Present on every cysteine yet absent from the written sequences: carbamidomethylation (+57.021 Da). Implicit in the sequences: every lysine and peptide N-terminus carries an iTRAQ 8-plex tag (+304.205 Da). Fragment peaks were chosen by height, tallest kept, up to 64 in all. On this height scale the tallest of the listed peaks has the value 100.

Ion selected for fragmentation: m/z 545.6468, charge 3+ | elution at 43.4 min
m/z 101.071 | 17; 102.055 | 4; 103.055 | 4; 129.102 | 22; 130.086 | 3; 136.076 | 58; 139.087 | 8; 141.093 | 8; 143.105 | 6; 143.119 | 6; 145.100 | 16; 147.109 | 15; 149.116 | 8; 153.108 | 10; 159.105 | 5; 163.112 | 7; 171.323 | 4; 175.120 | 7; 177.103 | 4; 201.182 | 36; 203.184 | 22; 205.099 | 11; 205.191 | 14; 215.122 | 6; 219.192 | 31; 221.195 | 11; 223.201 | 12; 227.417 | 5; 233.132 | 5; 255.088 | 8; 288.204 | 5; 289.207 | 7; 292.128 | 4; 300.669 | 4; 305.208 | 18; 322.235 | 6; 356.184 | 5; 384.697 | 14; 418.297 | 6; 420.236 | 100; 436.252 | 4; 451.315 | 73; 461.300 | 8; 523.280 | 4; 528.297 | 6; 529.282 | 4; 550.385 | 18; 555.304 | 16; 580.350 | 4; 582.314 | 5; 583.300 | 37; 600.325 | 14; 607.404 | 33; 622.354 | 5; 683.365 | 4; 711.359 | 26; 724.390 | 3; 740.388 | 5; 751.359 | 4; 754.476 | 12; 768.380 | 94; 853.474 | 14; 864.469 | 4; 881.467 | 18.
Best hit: DYQGLFGVK
ID confidence: high
Formula: C62[13C]14H119N17[15N]2O20 | Calculated mass: 1633.9289 Da | Error: -6.3 ppm | Explained intensity: 56% | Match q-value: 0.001 | Neutral mass: 1633.919 Da
Fragment ions:
m/z 101.071 | 17 immonium Q; 102.055 | 4 ?; 103.055 | 4 ?; 129.102 | 22 ?; 130.086 | 3 ?; 136.076 | 58 immonium Y; 139.087 | 8 ?; 141.093 | 8 ?; 143.105 | 6 ?; 143.119 | 6 ?; 145.100 | 16 ?; 147.109 | 15 ?; 149.116 | 8 ?; 153.108 | 10 ?; 159.105 | 5 ?; 163.112 | 7 ?; 171.323 | 4 ?; 175.120 | 7 ?; 177.103 | 4 ?; 201.182 | 36 ?; 203.184 | 22 ?; 205.099 | 11 ?; 205.191 | 14 ?; 215.122 | 6 ?; 219.192 | 31 ?; 221.195 | 11 ?; 223.201 | 12 ?; 227.417 | 5 ?; 233.132 | 5 ?; 255.088 | 8 ?; 288.204 | 5 ?; 289.207 | 7 ?; 292.128 | 4 internal YQ; 300.669 | 4 ?; 305.208 | 18 ?; 322.235 | 6 ?; 356.184 | 5 ?; 384.697 | 14 ?; 418.297 | 6 ?; 420.236 | 100 b1; 436.252 | 4 ?; 451.315 | 73 y1; 461.300 | 8 ?; 523.280 | 4 ?; 528.297 | 6 ?; 529.282 | 4 ?; 550.385 | 18 y2; 555.304 | 16 a2; 580.350 | 4 ?; 582.314 | 5 ?; 583.300 | 37 b2; 600.325 | 14 ?; 607.404 | 33 y3; 622.354 | 5 ?; 683.365 | 4 a3; 711.359 | 26 b3; 724.390 | 3 ?; 740.388 | 5 a4; 751.359 | 4 b4-NH3; 754.476 | 12 y4; 768.380 | 94 b4; 853.474 | 14 a5; 864.469 | 4 ?; 881.467 | 18 b5.

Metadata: Species: Capra hircus. Experimental condition: strain: Anhui white goat; material: ovary; itraq mix: prepubertal and pubertal ovaries. Enzyme: trypsin. Instrument for these spectra: Q Exactive HF.